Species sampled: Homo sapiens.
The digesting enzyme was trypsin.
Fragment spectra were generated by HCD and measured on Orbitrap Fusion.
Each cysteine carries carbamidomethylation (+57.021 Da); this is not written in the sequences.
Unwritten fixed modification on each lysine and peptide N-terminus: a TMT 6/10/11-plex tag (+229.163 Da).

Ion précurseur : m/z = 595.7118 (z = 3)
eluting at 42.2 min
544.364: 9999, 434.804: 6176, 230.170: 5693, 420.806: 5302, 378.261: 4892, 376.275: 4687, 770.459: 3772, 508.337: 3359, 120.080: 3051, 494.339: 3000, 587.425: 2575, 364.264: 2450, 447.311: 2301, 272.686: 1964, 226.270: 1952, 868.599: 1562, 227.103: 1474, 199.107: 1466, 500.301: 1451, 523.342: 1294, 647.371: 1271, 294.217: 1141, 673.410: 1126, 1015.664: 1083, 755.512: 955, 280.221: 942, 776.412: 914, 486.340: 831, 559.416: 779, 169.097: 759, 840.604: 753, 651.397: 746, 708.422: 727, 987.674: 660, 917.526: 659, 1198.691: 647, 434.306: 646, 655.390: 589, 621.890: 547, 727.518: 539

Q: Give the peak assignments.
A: 376.275 (y(1)); 447.311 (y(2)); 544.364 (y(3)); 272.686 (y(3)^2); 673.410 (y(4)); 770.459 (y(5)); 917.526 (y(6)); 1198.691 (y(9)); 587.425 (b(1)); 294.217 (b(1)^2); 755.512 (b(3)); 378.261 (b(3)^2); 868.599 (b(4)); 434.804 (b(4)^2); 1015.664 (b(5)); 508.337 (b(5)^2); 655.390 (y(4)-H2O); 727.518 (a(3)); 840.604 (a(4)); 987.674 (a(5)); 169.097 (int PA); 199.107 (int PE-CO); 227.103 (int PE); 120.080 (imm. F); 230.170 (cleaved tag)

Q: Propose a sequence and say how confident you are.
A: KPALFPEPAK, probability 0.99

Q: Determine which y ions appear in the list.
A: y1, y2, y3, y4, y5, y6 and y9.